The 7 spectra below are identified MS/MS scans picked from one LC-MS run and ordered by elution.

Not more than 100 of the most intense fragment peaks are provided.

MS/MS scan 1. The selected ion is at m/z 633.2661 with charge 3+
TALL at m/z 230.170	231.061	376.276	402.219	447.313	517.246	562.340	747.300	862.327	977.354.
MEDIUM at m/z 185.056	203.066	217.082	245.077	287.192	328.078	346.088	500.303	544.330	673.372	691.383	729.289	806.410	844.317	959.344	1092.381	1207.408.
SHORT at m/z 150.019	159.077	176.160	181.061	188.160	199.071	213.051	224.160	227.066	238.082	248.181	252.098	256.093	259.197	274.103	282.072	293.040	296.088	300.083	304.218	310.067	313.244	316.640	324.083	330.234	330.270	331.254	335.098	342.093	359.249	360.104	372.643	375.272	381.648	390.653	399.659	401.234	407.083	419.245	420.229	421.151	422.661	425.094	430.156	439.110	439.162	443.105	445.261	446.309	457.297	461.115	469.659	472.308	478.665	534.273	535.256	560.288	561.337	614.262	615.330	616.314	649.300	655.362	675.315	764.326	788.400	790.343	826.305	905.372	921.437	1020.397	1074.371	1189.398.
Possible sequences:
1) [TMT6plex]-GDDDDDDDDEDAK[TMT6plex] (very strong, 99%)
Modified residues: a TMT 6/10/11-plex tag on the N-terminus and a TMT 6/10/11-plex tag on K13; Precursor error: +0.7 ppm; Backbone bonds with an ion: 11 of 12
Peak assignments: 376.276 is y1, 447.313 is y2, 224.160 is y2 2+, 562.340 is y3, 691.383 is y4, 806.410 is y5, 921.437 is y6, 287.192 is b1, 402.219 is b2, 517.246 is b3, 747.300 is b5, 862.327 is b6, 977.354 is b7, 1092.381 is b8, 1207.408 is b9, 359.249 is y1-NH3, 544.330 is y3-H2O, 673.372 is y4-H2O, 788.400 is y5-H2O, 614.262 is b4-H2O, 729.289 is b5-H2O, 844.317 is b6-H2O, 959.344 is b7-H2O, 1074.371 is b8-H2O, 1189.398 is b9-H2O, 259.197 is a1, 203.066 is internal-DD-CO, 217.082 is internal-DE-CO, 227.066 is internal-DE-H2O, 231.061 is internal-DD, 245.077 is internal-DE, 342.093 is internal-DDE-H2O, 346.088 is internal-DDD, 360.104 is internal-DDE, 461.115 is internal-DDDD, 230.170 is tag ion

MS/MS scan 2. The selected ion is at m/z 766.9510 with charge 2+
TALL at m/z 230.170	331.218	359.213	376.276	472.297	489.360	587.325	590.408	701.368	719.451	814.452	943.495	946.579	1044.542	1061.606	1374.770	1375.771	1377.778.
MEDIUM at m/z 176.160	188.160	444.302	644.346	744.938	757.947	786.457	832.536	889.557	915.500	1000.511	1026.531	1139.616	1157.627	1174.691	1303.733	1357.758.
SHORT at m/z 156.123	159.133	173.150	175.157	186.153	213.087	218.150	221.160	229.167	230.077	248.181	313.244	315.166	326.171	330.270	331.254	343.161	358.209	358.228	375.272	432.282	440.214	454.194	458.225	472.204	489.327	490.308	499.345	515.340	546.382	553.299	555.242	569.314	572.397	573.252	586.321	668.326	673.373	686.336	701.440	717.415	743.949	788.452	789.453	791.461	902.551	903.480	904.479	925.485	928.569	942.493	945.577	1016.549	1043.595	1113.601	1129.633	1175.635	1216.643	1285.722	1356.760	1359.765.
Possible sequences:
1) [TMT6plex]-EIDGGLETIK[TMT6plex] (very strong, 99%)
Modified residues: a TMT 6/10/11-plex tag on the N-terminus and a TMT 6/10/11-plex tag on K10; Precursor error: +0.7 ppm; Backbone bonds with an ion: 9 of 9; Species: Drosophila melanogaster
Peak assignments: 376.276 is y1, 489.360 is y2, 590.408 is y3, 719.451 is y4, 832.536 is y5, 889.557 is y6, 946.579 is y7, 1061.606 is y8, 1174.691 is y9, 359.213 is b1, 472.297 is b2, 587.325 is b3, 644.346 is b4, 701.368 is b5, 814.452 is b6, 943.495 is b7, 1044.542 is b8, 1157.627 is b9, 572.397 is y3-H2O, 701.440 is y4-H2O, 928.569 is y7-H2O, 1043.595 is y8-H2O, 569.314 is b3-H2O, 925.485 is b7-H2O, 1026.531 is b8-H2O, 1139.616 is b9-H2O, 331.218 is a1, 444.302 is a2, 673.373 is a5, 786.457 is a6, 915.500 is a7, 1016.549 is a8, 1129.633 is a9, 757.947 is p-H2O 2+, 230.077 is internal-DGG, 343.161 is internal-IDGG, 230.170 is tag ion

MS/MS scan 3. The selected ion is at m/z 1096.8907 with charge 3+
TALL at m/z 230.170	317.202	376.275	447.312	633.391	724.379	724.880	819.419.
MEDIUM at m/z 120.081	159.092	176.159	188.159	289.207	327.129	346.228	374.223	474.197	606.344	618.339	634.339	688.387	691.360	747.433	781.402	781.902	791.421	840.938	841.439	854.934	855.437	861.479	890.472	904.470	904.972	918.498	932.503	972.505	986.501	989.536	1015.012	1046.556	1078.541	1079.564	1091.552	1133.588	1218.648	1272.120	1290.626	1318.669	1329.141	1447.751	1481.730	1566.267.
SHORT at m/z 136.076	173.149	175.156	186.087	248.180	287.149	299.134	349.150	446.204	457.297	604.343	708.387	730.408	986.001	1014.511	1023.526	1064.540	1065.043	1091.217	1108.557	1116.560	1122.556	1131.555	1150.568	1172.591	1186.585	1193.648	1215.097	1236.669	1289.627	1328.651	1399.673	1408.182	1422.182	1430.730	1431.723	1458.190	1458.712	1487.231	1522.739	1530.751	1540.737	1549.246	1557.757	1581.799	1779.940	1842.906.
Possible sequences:
1) [TMT6plex]-SGPYGQLFRPDNFVYGQSGAGNNWAK[TMT6plex] (very strong, 99%)
Modified residues: a TMT 6/10/11-plex tag on the N-terminus and a TMT 6/10/11-plex tag on K26; Precursor error: -0.5 ppm; Backbone bonds with an ion: 23 of 25; Species: Drosophila melanogaster
Peak assignments: 376.275 is y1, 447.312 is y2, 633.391 is y3, 747.433 is y4, 861.479 is y5, 918.498 is y6, 989.536 is y7, 1046.556 is y8, 1133.588 is y9, 1318.669 is y11, 1481.730 is y12, 317.202 is b1, 374.223 is b2, 634.339 is b4, 691.360 is b5, 819.419 is b6, 932.503 is b7, 1079.564 is b8, 618.339 is b9 2+, 1447.751 is b11, 724.379 is b11 2+, 781.402 is b12 2+, 854.934 is b13 2+, 904.470 is b14 2+, 986.001 is b15 2+, 1014.511 is b16 2+, 1078.541 is b17 2+, 1150.568 is b19 2+, 1328.651 is b23 2+, 730.408 is y4-NH3, 972.505 is y7-NH3, 1116.560 is y9-NH3, 781.902 is y13-H2O 2+, 855.437 is y14-H2O 2+, 1218.648 is b9-NH3, 1430.730 is b11-NH3, 289.207 is a1, 346.228 is a2, 606.344 is a4, 791.421 is a6, 1091.217 is p-NH3 3+, 186.087 is internal-GQ, 327.129 is internal-PDN, 349.150 is internal-YGQ, 446.204 is internal-PYGQ, 474.197 is internal-PDNF, 120.081 is imm F, 136.076 is imm Y, 159.092 is imm W, 230.170 is tag ion, 724.880 is b11 2+ isotope, 904.972 is b14 2+ isotope, 986.501 is b15 2+ isotope, 1015.012 is b16 2+ isotope, 1091.552 is p-NH3 3+ isotope, 1329.141 is b23 2+ isotope, 1431.723 is b11-NH3 isotope

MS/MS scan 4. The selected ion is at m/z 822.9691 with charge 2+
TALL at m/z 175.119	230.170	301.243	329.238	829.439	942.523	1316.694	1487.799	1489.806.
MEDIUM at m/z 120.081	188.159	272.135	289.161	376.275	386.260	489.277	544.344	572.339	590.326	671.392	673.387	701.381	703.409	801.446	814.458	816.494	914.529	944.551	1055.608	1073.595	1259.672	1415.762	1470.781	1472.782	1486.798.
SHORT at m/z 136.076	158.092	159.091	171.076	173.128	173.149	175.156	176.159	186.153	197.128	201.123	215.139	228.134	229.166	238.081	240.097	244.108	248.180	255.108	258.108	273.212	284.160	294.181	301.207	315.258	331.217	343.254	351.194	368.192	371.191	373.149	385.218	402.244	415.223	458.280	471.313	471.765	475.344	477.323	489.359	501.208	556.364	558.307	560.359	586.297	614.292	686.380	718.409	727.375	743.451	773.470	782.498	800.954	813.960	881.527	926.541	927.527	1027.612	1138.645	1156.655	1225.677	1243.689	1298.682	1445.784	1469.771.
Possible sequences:
1) [TMT6plex]-VGWEQLLTSINR (very strong, 99%)
Modified residues: a TMT 6/10/11-plex tag on the N-terminus; Precursor error: +2.3 ppm; Backbone bonds with an ion: 11 of 11; Species: Drosophila melanogaster
Peak assignments: 175.119 is y1, 289.161 is y2, 402.244 is y3, 489.277 is y4, 590.326 is y5, 703.409 is y6, 816.494 is y7, 944.551 is y8, 1073.595 is y9, 1259.672 is y10, 1316.694 is y11, 329.238 is b1, 386.260 is b2, 572.339 is b3, 701.381 is b4, 829.439 is b5, 942.523 is b6, 1055.608 is b7, 1156.655 is b8, 1243.689 is b9, 158.092 is y1-NH3, 272.135 is y2-NH3, 385.218 is y3-NH3, 686.380 is y6-NH3, 926.541 is y8-H2O, 927.527 is y8-NH3, 1298.682 is y11-H2O, 1138.645 is b8-H2O, 1225.677 is b9-H2O, 301.243 is a1, 544.344 is a3, 673.387 is a4, 801.446 is a5, 914.529 is a6, 1027.612 is a7, 813.960 is p-H2O 2+, 814.458 is p-NH3 2+, 173.128 is internal-SI-CO, 197.128 is internal-LT-H2O, 201.123 is internal-SI, 215.139 is internal-LT, 228.134 is internal-IN, 240.097 is internal-EQ-H2O, 244.108 is internal-GW, 258.108 is internal-EQ, 371.191 is internal-EQL, 373.149 is internal-GWE, 501.208 is internal-GWEQ, 159.091 is imm W, 230.170 is tag ion

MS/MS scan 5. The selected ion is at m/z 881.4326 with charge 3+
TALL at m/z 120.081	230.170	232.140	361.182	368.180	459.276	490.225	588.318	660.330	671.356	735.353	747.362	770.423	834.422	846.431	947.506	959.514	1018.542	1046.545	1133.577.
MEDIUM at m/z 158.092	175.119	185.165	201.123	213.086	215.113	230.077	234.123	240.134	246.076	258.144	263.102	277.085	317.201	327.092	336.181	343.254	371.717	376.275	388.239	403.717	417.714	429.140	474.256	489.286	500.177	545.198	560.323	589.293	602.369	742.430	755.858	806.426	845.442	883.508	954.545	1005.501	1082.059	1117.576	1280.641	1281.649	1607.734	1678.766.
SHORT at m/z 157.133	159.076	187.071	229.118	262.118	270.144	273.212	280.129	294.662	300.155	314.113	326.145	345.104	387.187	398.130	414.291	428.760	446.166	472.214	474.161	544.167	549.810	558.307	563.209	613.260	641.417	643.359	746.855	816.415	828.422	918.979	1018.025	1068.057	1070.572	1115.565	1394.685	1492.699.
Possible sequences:
1) [TMT6plex]-SAAEM[Oxidation]VLADDNFSSIVSAVEEGR (very strong, 99%)
Modified residues: a TMT 6/10/11-plex tag on the N-terminus and oxidation on M5; Precursor error: +0.6 ppm; Backbone bonds with an ion: 21 of 22; Species: Drosophila melanogaster
Peak assignments: 175.119 is y1, 232.140 is y2, 361.182 is y3, 490.225 is y4, 589.293 is y5, 660.330 is y6, 747.362 is y7, 846.431 is y8, 959.514 is y9, 1046.545 is y10, 1280.641 is y12, 1394.685 is y13, 317.201 is b1, 388.239 is b2, 459.276 is b3, 588.318 is b4, 735.353 is b5, 834.422 is b6, 947.506 is b7, 1018.542 is b8, 1133.577 is b9, 158.092 is y1-NH3, 215.113 is y2-NH3, 472.214 is y4-H2O, 828.422 is y8-H2O, 746.855 is y14-NH3 2+, 1678.766 is y16-NH3, 671.356 is b5-CH4SO, 770.423 is b6-CH4SO, 816.415 is b6-H2O, 883.508 is b7-CH4SO, 954.545 is b8-CH4SO, 1115.565 is b9-H2O, 560.323 is a4, 806.426 is a6, 159.076 is internal-SA, 187.071 is internal-AD, 201.123 is internal-SI, 229.118 is internal-VE, 230.077 is internal-DN, 234.123 is internal-NF-CO, 240.134 is internal-VSA-H2O, 258.144 is internal-VSA, 262.118 is internal-NF, 277.085 is internal-EM[Oxidation], 300.155 is internal-LAD, 345.104 is internal-DDN, 387.187 is internal-SAVE, 120.081 is imm F, 230.170 is tag ion, 1281.649 is y12 isotope

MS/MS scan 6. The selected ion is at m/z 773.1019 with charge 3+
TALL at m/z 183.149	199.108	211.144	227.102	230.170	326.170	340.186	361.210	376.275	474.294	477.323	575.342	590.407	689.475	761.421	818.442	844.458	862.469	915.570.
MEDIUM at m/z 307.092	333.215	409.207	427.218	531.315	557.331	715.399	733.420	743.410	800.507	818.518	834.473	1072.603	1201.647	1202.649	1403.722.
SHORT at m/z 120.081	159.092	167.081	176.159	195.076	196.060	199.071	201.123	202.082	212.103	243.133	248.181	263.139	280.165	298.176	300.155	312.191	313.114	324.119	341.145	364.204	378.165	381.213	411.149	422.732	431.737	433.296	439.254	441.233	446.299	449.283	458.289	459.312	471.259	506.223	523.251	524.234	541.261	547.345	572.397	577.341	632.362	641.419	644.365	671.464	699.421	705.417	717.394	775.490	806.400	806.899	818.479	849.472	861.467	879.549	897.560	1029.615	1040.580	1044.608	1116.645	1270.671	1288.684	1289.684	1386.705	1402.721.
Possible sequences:
1) [TMT6plex]-MLTWTPLESNPEVLTK[TMT6plex] (very strong, 99%)
Modified residues: a TMT 6/10/11-plex tag on the N-terminus and a TMT 6/10/11-plex tag on K16; Precursor error: +1.5 ppm; Backbone bonds with an ion: 14 of 15; Species: Drosophila melanogaster
Peak assignments: 376.275 is y1, 477.323 is y2, 590.407 is y3, 689.475 is y4, 818.518 is y5, 915.570 is y6, 458.289 is y6 2+, 1029.615 is y7, 1116.645 is y8, 361.210 is b1, 474.294 is b2, 575.342 is b3, 761.421 is b4, 862.469 is b5, 1072.603 is b7, 1201.647 is b8, 1288.684 is b9, 1402.721 is b10, 459.312 is y2-H2O, 572.397 is y3-H2O, 671.464 is y4-H2O, 800.507 is y5-H2O, 897.560 is y6-H2O, 449.283 is y6-H2O 2+, 557.331 is b3-H2O, 743.410 is b4-H2O, 844.458 is b5-H2O, 1270.671 is b9-H2O, 333.215 is a1, 446.299 is a2, 547.345 is a3, 834.473 is a5, 1044.608 is a7, 183.149 is internal-PL-CO, 199.108 is internal-TP, 202.082 is internal-SN, 211.144 is internal-PL, 212.103 is internal-NP, 227.102 is internal-PE, 243.133 is internal-LE, 312.191 is internal-TPL, 326.170 is internal-PEV, 340.186 is internal-PLE, 341.145 is internal-NPE, 427.218 is internal-PLES, 439.254 is internal-PEVL, 441.233 is internal-TPLE, 541.261 is internal-PLESN, 159.092 is imm W, 230.170 is tag ion, 1202.649 is b8 isotope, 1289.684 is b9 isotope, 1403.722 is b10 isotope

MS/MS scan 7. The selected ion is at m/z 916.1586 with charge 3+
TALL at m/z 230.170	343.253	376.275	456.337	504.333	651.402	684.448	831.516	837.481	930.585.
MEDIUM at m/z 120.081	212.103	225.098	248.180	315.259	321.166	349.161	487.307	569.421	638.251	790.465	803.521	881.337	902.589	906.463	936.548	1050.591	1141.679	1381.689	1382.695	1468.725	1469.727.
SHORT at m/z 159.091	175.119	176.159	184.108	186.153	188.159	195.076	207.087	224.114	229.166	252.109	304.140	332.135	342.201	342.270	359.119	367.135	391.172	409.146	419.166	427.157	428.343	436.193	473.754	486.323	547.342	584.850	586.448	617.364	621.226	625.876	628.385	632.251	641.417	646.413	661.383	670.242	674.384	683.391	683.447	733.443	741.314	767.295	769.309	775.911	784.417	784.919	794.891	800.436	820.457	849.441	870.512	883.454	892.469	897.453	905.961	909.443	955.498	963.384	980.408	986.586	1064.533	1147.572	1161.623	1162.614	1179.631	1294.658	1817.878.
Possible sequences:
1) [TMT6plex]-IILDFVPNHSSDENVWFQK[TMT6plex] (very strong, 99%)
Modified residues: a TMT 6/10/11-plex tag on the N-terminus and a TMT 6/10/11-plex tag on K19; Precursor error: +0.3 ppm; Backbone bonds with an ion: 17 of 18
Peak assignments: 376.275 is y1, 504.333 is y2, 651.402 is y3, 837.481 is y4, 936.548 is y5, 1050.591 is y6, 1179.631 is y7, 1294.658 is y8, 1381.689 is y9, 1468.725 is y10, 343.253 is b1, 456.337 is b2, 569.421 is b3, 684.448 is b4, 831.516 is b5, 930.585 is b6, 1141.679 is b8, 683.391 is b10 2+, 784.417 is b12 2+, 905.961 is b14 2+, 955.498 is b15 2+, 486.323 is y2-H2O, 487.307 is y2-NH3, 820.457 is y4-NH3, 1161.623 is y7-H2O, 1162.614 is y7-NH3, 674.384 is b10-H2O 2+, 775.911 is b12-NH3 2+, 897.453 is b14-NH3 2+, 315.259 is a1, 428.343 is a2, 803.521 is a5, 902.589 is a6, 184.108 is internal-PN-CO, 207.087 is internal-HS-H2O, 212.103 is internal-PN, 224.114 is internal-NH-CO, 225.098 is internal-HS, 252.109 is internal-NH, 342.201 is internal-ILD, 349.161 is internal-PNH, 359.119 is internal-DEN, 427.157 is internal-HSSD, 436.193 is internal-PNHS, 638.251 is internal-PNHSSD, 120.081 is imm F, 159.091 is imm W, 230.170 is tag ion, 784.919 is b12 2+ isotope, 906.463 is b14 2+ isotope, 1382.695 is y9 isotope, 1469.727 is y10 isotope

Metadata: Sample: Drosophila melanogaster. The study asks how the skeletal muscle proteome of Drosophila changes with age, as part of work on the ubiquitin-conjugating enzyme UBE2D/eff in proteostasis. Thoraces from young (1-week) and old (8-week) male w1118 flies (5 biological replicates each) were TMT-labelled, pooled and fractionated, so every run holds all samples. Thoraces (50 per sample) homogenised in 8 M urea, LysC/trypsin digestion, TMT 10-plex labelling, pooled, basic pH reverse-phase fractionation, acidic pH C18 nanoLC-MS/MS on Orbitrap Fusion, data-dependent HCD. Sample conditions: run type: fraction series; strain: w1118; material: thorax (skeletal muscle), male; mixed conditions: age 1 week and 8 weeks; fraction: 7. Proteins were proteolysed with trypsin. Peptides were fragmented with HCD and the spectra were recorded on Orbitrap Fusion.